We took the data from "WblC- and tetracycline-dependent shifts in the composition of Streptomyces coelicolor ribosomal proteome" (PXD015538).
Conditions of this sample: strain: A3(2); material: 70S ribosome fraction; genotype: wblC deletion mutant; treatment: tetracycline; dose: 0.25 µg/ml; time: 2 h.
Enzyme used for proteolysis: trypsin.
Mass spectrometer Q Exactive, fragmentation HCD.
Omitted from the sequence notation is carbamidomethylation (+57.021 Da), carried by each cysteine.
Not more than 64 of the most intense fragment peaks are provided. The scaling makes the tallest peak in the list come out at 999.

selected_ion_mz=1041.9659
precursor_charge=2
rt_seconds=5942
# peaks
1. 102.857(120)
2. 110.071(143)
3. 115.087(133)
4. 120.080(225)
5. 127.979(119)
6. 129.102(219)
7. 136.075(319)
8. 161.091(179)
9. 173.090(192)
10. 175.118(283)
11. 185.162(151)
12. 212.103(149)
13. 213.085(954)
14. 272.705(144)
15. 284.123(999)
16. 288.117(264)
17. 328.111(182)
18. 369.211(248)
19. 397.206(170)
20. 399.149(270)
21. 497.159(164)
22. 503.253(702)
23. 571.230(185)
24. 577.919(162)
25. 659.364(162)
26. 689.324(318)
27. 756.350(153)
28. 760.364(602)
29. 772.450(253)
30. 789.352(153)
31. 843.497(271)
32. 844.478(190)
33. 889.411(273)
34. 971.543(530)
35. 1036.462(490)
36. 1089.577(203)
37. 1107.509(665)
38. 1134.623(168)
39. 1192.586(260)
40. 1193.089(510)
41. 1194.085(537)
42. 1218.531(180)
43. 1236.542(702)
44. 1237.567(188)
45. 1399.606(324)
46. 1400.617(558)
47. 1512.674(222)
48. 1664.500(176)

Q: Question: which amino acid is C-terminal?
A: It is arginine (R).

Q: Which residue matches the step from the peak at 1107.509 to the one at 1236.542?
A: Spacing 129.033 -> glutamate (E), residue mass 129.043.

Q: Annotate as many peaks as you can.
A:
175.118 y1 +R
503.253 y4 +AQE
689.324 y5 +W
760.364 y6 +A
889.411 y7 +E
1036.462 y8 +F
1107.509 y9 +A
1236.542 y10 +E
1399.606 y11 +Y
1512.674 y12 +L
173.090 b2 +TA
288.117 b3 +D
571.230 b6 +PDA
1218.531 y10-H2O
284.123 int ADP
328.111 int DPD
397.206 int PDAL
399.149 int ADPD
120.080 immonium F
136.075 immonium Y

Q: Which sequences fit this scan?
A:
  TADPDALYEAFEAWAQER, probability 99%

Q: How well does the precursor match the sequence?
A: We calculate m/z 1041.9738, so the error is -7.6 ppm.

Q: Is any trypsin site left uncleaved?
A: It has none.

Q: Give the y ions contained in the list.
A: y1, y4, y5, y6, y7, y8, y9, y10, y11 and y12.